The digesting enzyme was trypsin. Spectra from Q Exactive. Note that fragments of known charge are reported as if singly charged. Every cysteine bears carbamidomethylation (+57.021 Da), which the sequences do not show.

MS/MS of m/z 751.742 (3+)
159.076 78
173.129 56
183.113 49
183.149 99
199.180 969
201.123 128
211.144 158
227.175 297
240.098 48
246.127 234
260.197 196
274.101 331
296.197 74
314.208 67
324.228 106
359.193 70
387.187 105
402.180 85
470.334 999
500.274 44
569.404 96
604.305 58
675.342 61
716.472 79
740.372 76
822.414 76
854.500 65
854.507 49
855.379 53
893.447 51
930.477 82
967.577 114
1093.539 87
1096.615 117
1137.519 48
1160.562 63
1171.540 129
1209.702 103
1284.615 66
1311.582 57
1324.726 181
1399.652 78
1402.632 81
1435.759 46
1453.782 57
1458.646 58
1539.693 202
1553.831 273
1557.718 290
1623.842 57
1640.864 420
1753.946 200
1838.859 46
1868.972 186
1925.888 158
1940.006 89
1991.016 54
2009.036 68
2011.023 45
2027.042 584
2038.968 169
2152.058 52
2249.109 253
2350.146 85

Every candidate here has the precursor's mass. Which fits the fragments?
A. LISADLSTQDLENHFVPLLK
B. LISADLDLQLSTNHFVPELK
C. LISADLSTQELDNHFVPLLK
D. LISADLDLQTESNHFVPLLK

A

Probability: 0.99
Peak identities:
260.20	y_2 +LK
470.33	y_4 +PL
569.40	y_5 +V
716.47	y_6 +F
967.58	y_8 +NH
1096.62	y_9 +E
1209.70	y_10 +L
1324.73	y_11 +D
1553.83	y_13 +TQ
1640.86	y_14 +S
1753.95	y_15 +L
1868.97	y_16 +D
1940.01	y_17 +A
2027.04	y_18 +S
227.18	b_2 +LI
314.21	b_3 +S
500.27	b_5 +AD
1435.76	y_12-NH3
1623.84	y_14-NH3
2009.04	y_18-H2O
296.20	b_3-H2O
199.18	a_2
159.08	SA internal
173.13	IS-CO internal
183.11	IS-H2O internal
183.15	PL-CO internal
201.12	IS internal
211.14	PL internal
274.10	SAD internal
324.23	PLL internal
387.19	ISAD internal